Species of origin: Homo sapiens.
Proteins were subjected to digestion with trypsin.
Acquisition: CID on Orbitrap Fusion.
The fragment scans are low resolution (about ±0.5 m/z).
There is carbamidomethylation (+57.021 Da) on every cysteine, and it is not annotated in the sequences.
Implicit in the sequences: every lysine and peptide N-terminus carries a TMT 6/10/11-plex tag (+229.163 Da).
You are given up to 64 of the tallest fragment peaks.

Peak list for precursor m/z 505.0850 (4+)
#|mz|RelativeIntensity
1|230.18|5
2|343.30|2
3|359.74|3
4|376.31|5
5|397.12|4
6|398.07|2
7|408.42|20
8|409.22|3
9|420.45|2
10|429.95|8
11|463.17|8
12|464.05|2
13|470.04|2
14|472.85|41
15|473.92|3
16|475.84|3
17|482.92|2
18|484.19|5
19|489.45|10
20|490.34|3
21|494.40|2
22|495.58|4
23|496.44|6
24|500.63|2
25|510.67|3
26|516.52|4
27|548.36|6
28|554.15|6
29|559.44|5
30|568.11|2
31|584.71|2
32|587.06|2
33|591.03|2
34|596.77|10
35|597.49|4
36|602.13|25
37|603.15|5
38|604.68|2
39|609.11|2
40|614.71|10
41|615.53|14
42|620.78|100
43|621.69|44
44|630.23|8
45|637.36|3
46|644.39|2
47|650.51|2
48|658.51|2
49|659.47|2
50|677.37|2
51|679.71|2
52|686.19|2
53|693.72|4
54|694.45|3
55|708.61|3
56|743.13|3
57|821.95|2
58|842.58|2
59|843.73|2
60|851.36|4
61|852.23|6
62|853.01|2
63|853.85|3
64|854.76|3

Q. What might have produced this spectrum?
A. IKDKNEILK
Confidence: firm
Close rivals: nothing close

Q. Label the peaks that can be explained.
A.
m/z 376.31: y1
m/z 408.42: b3²⁺
m/z 429.95: b5³⁺
m/z 472.85: b6³⁺
m/z 489.45: y2
m/z 490.34: y2 isotope
m/z 602.13: y6²⁺
m/z 659.47: y7²⁺

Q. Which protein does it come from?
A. Uveal autoantigen with coiled-coil domains and ankyrin repeats (UACA, Q9BZF9), residues 900 to 908.

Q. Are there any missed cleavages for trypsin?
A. Cleavage was missed after K2 and K4, for a total of 2.

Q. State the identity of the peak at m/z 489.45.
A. m/z 489.45, ion y2, the last 2 residues (LK), charge 1+.

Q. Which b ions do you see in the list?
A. b3, b5 and b6.